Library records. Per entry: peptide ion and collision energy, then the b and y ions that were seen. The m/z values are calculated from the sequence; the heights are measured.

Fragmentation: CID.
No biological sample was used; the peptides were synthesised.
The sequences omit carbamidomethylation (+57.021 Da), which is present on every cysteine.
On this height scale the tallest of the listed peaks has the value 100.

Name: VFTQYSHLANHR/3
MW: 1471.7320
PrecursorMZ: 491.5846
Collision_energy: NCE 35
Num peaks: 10
247.144 7 b2
305.675 1 y5^2+
348.192 1 b3
417.720 2 y7^2+
497.258 2 y4
499.252 2 y8^2+
563.281 6 y9^2+
610.342 1 y5
613.805 100 y10^2+
687.339 15 y11^2+

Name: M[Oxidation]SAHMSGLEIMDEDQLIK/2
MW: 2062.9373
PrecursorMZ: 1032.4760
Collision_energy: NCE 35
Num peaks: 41
373.281 5 y3
443.171 4 b4
480.699 9 b9^2+
501.340 12 y4
537.241 11 b10^2+
574.211 18 b5
602.762 25 b11^2+
616.366 7 y5
617.305 9 y10^2+
661.243 12 b6
718.265 7 b7
745.409 21 y6
782.310 7 b14^2+
811.394 5 y14^2+
831.349 7 b8
846.339 9 b15^2+
860.436 37 y7
879.924 40 y15^2+
902.881 25 b16^2+
915.442 19 y16^2+
958.958 4 y17^2+
959.423 65 b17^2+
960.391 23 b9
991.477 100 y8
1073.475 40 b10
1104.561 32 y9
1204.516 26 b11
1233.603 40 y10
1319.543 28 b12
1346.687 7 y11
1403.709 28 y12
1448.585 4 b13
1490.741 58 y13
1563.612 7 b14
1621.781 28 y14
1691.671 4 b15
1758.840 9 y15
1804.755 12 b16
1829.877 4 y16
1916.909 7 y17
1917.839 9 b17

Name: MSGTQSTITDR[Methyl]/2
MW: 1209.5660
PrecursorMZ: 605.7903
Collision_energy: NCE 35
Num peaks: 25
189.135 22 y1
219.080 11 b2
276.101 5 b3
304.162 22 y2
310.174 2 y5^2+
353.690 4 y6^2+
377.149 19 b4
405.209 54 y3
417.719 15 y7^2+
468.243 21 y8^2+
496.754 22 y9^2+
505.208 35 b5
518.293 47 y4
540.270 34 y10^2+
592.240 23 b6
619.341 50 y5
693.287 4 b7
706.373 100 y6
806.371 12 b8
834.432 54 y7
907.419 11 b9
935.479 26 y8
992.501 36 y9
1022.446 18 b10
1079.533 17 y10

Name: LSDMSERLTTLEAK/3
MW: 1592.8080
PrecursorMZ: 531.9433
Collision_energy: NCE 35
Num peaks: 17
201.123 10 b2
218.150 5 y2
316.150 4 b3
410.187 2 b7^2+
447.191 2 b4
460.277 2 y4
466.729 6 b8^2+
517.253 5 b9^2+
561.324 7 y5
567.777 1 b10^2+
574.320 16 y10^2+
639.840 23 y11^2+
662.372 5 y6
663.265 1 b6
688.840 9 b12^2+
697.353 100 y12^2+
740.869 64 y13^2+

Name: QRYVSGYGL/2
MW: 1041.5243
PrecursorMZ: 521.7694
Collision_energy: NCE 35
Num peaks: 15
189.123 53 y2
285.167 13 b2
352.187 17 y3
409.208 17 y4
427.711 27 b7^2+
448.230 10 b3
456.222 73 b8^2+
496.240 43 y5
547.299 50 b4
595.309 3 y6
634.331 27 b5
691.352 20 b6
758.372 13 y7
854.416 100 b7
911.437 20 b8

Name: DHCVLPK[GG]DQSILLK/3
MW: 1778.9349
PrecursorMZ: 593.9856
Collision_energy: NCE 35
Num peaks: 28
187.144 2 y3^2+
243.686 2 y4^2+
253.093 8 b2
260.197 5 y2
373.281 8 y3
408.745 3 y7^2+
413.124 5 b3
482.737 7 b7^2+
486.365 5 y4
512.192 18 b4
529.814 4 y8^2+
540.251 49 b8^2+
573.397 15 y5
578.340 100 y9^2+
604.280 2 b9^2+
625.276 56 b5
634.882 12 y10^2+
684.417 7 y11^2+
701.456 10 y6
704.338 4 b11^2+
722.329 3 b6
760.880 8 b12^2+
764.432 11 y12^2+
816.483 17 y7
817.422 15 b13^2+
832.961 4 y13^2+
1058.620 2 y8
1155.673 3 y9

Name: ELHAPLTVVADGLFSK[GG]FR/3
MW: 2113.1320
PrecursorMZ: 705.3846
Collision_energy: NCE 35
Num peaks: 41
243.134 1 b2
322.187 25 y2
380.193 6 b3
381.711 2 b7^2+
399.716 16 y5^2+
431.245 6 b8^2+
451.230 7 b4
456.259 6 y6^2+
480.779 14 b9^2+
484.769 22 y7^2+
516.298 6 b10^2+
542.283 6 y8^2+
564.325 37 y3
573.811 3 b11^2+
577.801 11 y9^2+
602.322 15 b12^2+
627.336 10 y10^2+
651.357 77 y4
658.864 12 b13^2+
661.367 14 b6
676.870 2 y11^2+
727.394 3 y12^2+
732.398 4 b14^2+
762.414 6 b7
775.914 4 b15^2+
798.426 100 y5
832.462 42 y14^2+
861.483 19 b8
867.981 12 y15^2+
911.510 12 y6
936.510 11 y16^2+
960.551 10 b9
968.531 21 y7
970.517 7 b17^2+
1031.588 6 b10
1083.558 20 y8
1146.615 7 b11
1154.595 13 y9
1203.637 7 b12
1253.664 3 y10
1316.721 3 b13

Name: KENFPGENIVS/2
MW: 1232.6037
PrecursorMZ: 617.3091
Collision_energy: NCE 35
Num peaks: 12
205.118 5 y2
372.188 1 b3
432.245 2 y4
515.254 31 b9^2+
519.256 50 b4
564.788 100 b10^2+
715.362 31 y7
802.373 6 b7
862.430 2 y8
916.416 4 b8
1029.500 32 b9
1128.568 1 b10

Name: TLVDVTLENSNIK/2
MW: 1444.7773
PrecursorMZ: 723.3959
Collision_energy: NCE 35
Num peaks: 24
215.139 6 b2
260.197 3 y2
314.207 10 b3
374.240 8 y3
429.234 19 b4
461.272 15 y4
509.282 2 y9^2+
528.303 30 b5
575.315 36 y5
616.330 29 y11^2+
629.350 17 b6
672.872 1 y12^2+
704.357 69 y6
742.435 15 b7
817.441 41 y7
871.477 16 b8
918.489 100 y8
985.520 7 b9
1017.557 17 y9
1072.552 8 b10
1132.584 42 y10
1186.595 4 b11
1231.653 29 y11
1299.679 17 b12

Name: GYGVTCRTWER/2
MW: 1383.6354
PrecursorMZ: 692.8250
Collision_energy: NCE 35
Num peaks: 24
221.092 9 b2
278.114 23 b3
304.162 9 y2
374.198 5 y5^2+
377.182 3 b4
454.214 6 y6^2+
478.230 9 b5
490.241 19 y3
504.738 5 y7^2+
541.248 2 b9^2+
554.272 5 y8^2+
582.783 16 y9^2+
591.289 38 y4
605.769 1 b10^2+
638.260 5 b6
664.314 6 y10^2+
747.390 4 y5
794.361 18 b7
895.409 11 b8
907.420 4 y6
1008.468 4 y7
1081.488 16 b9
1164.558 1 y9
1210.531 100 b10

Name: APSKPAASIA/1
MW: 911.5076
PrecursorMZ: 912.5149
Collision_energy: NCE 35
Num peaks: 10
384.224 6 b4
481.277 2 b5
529.298 38 y6
552.314 10 b6
623.351 29 b7
657.393 19 y7
710.383 25 b8
744.425 18 y8
823.467 100 b9
841.478 5 y9

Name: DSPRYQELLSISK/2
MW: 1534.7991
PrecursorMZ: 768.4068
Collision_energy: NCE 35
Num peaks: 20
234.145 3 y2
347.229 2 y3
434.261 6 y4
495.238 2 b8^2+
547.345 2 y5
551.780 1 b9^2+
595.296 2 b10^2+
619.283 1 b5
660.429 4 y6
667.377 4 y11^2+
695.354 2 b12^2+
710.893 100 y12^2+
747.342 2 b6
876.385 6 b7
989.469 6 b8
1080.594 2 y9
1102.553 11 b9
1189.585 6 b10
1302.669 11 b11
1389.701 4 b12